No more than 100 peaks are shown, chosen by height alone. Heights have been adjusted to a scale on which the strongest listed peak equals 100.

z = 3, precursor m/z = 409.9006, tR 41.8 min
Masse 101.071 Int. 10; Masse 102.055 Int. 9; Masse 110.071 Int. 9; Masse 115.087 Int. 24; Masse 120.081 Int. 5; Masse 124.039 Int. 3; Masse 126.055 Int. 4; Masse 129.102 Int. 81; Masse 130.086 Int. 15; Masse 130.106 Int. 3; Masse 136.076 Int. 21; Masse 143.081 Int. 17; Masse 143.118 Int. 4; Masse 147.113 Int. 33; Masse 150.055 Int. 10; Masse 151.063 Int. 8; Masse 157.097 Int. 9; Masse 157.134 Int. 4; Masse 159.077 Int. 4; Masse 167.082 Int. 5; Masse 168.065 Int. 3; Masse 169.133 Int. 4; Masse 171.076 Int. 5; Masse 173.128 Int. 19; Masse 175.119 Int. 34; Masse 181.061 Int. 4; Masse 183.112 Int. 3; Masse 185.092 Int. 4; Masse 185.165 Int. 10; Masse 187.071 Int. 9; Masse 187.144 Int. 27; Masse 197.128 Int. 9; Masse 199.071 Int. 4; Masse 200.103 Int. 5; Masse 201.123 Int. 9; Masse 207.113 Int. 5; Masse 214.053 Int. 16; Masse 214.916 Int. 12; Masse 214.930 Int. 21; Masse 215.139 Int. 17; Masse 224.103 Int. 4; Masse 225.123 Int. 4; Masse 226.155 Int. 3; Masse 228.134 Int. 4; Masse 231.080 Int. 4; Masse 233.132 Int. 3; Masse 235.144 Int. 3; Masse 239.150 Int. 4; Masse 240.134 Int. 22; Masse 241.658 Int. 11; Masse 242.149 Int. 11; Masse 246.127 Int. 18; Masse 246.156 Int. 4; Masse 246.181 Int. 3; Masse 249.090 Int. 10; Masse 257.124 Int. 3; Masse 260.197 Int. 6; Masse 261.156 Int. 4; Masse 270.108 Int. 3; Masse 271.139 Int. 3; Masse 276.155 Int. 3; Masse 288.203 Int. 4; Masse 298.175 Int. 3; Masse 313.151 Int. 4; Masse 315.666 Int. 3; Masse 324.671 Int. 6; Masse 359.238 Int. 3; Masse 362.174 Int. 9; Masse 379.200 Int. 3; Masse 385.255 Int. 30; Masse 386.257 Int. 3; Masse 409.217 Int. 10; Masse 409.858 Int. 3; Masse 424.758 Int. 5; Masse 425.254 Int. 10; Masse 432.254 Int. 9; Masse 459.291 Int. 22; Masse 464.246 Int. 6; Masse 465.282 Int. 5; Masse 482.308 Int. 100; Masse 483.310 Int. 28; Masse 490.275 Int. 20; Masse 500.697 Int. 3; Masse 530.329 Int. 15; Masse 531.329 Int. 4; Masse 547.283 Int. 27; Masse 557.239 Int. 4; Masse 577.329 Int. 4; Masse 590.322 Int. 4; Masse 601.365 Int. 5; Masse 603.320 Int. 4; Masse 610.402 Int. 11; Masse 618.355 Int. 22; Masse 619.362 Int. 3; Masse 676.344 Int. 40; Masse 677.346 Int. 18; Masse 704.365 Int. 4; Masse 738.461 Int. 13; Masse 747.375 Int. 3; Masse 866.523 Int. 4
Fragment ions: 175.119 y1, 288.203 y2, 385.255 y3, 482.308 y4, 241.658 y4++, 610.402 y5, 738.461 y6, 866.523 y7, 249.090 b2, 362.174 b3, 465.282 y4-NH3, 425.254 y7-NH3++, 185.092 b2-CH4SO, 231.080 b2-H2O, 298.175 b3-CH4SO, 101.071 Imm-Q, 386.257 y3 M+1, 483.310 y4 M+1
Assignment: TM[+15.9949]LQQKPPIR (prob. 99%)
Modified residues: oxidation on M2
Calculated monoisotopic mass: 1226.6805 Da
Explained intensity: 27%
Bonds covered: 8 of 9
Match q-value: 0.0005

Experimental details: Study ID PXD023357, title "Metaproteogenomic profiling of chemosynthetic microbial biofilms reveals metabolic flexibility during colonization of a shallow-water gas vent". Conditions of this sample: organism: microbial mat metagenome (Epsilon- and Gammaproteobacteria); material: filamentous microbial biofilm; setting: shallow-water marine gas vent, about 3 m depth; extract: total protein, Laemmli buffer and urea, in-gel trypsin digest; method: label-free nanoLC-MS/MS, C18, Q Exactive HF, data-dependent acquisition. The peptides come from proteins digested with trypsin.